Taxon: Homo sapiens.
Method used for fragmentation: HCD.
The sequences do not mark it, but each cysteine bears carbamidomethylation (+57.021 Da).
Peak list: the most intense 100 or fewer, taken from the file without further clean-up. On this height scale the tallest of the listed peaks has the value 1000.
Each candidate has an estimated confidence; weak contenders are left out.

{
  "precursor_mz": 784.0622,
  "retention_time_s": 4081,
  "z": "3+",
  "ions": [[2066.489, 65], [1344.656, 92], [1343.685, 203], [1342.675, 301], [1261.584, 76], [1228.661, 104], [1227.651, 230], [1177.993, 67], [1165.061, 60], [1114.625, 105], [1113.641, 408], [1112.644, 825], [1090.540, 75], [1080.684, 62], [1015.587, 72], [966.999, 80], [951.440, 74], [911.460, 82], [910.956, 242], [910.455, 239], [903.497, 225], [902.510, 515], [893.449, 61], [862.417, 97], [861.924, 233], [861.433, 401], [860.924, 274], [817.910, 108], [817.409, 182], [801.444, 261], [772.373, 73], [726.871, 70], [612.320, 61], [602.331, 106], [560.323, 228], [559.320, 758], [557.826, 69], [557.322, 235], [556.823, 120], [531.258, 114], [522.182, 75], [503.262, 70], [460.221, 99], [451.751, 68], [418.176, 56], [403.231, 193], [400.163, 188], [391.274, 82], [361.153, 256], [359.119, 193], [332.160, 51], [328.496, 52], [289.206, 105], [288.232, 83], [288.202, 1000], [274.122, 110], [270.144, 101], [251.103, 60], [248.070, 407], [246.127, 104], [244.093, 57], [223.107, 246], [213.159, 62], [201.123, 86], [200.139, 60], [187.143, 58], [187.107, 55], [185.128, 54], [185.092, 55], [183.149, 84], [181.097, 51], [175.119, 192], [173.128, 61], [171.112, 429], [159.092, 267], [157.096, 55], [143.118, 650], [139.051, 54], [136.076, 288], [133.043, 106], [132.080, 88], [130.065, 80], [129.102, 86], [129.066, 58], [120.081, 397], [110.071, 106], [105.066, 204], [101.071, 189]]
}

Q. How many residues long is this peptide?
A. It contains 21 residues.

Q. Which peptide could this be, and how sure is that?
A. GLSCLVSYQDDPLTKGVDLRN - 0.99

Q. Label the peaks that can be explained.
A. 801.44 is y7; 902.51 is y8; 451.75 is y8(2+); 1015.59 is y9; 1112.64 is y10; 556.82 is y10(2+); 1227.65 is y11; 1342.68 is y12; 817.41 is y14(2+); 860.92 is y15(2+); 910.46 is y16(2+); 967.00 is y17(2+); 1090.54 is y19(2+); 171.11 is b2; 418.18 is b4; 531.26 is b5; 726.87 is y13-H2O(2+); 400.16 is b4-H2O; 612.32 is b6-H2O; 143.12 is a2; 503.26 is a5; 359.12 is int. QDD; 361.15 is int. LSC; 460.22 is int. SCLV; 522.18 is int. YQDD; 101.07 is immonium Q; 133.04 is immonium C(cam); 136.08 is immonium Y; 817.91 is y14(2+)+i; 861.43 is y15(2+)+i; 910.96 is y16(2+)+i; 911.46 is y16(2+)+2i; 1113.64 is y10+i; 1228.66 is y11+i; 1343.69 is y12+i

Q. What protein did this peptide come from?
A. Signal transducer and activator of transcription 2 (STAT2, P52630), residues 281 to 301.

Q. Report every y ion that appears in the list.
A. y7, y8, y9, y10, y11, y12, y14, y15, y16, y17 and y19.